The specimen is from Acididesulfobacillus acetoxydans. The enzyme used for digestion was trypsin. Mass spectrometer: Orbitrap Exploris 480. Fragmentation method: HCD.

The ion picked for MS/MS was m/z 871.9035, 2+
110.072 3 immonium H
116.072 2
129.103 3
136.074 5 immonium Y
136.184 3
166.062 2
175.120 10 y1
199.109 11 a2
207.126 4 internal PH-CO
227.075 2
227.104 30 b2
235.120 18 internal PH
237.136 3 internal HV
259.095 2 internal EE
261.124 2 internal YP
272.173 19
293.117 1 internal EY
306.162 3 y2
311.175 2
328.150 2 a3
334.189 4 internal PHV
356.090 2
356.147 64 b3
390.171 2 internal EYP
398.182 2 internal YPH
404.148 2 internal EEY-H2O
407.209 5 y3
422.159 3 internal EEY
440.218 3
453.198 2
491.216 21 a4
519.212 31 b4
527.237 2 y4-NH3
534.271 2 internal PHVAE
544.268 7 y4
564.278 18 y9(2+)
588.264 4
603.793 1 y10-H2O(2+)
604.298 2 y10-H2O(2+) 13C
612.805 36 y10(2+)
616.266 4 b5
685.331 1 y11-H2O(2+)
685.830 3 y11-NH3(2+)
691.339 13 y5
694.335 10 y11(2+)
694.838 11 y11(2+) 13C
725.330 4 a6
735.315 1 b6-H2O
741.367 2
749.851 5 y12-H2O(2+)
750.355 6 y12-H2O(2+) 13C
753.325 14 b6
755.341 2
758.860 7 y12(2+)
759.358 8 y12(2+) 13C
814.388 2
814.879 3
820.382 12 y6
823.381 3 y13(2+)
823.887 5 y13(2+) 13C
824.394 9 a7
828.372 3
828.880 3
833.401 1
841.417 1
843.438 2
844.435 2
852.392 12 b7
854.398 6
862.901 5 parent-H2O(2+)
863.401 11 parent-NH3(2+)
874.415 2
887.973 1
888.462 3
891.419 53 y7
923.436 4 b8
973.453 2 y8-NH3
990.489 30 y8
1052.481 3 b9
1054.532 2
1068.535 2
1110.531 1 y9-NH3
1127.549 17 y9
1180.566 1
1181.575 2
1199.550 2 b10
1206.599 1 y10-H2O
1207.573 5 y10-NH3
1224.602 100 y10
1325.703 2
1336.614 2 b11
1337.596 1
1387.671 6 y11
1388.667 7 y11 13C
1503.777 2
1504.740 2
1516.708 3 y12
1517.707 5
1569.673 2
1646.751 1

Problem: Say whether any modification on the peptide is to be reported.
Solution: No, there is none to report.

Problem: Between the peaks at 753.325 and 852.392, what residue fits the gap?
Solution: Delta = 99.067; match: valine (V) (residue mass 99.068).

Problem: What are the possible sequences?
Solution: {"PEEYPHVAEFHTMR": 0.99}

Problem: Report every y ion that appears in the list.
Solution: y1, y2, y3, y4, y5, y6, y7, y8, y9, y10, y11, y12 and y13.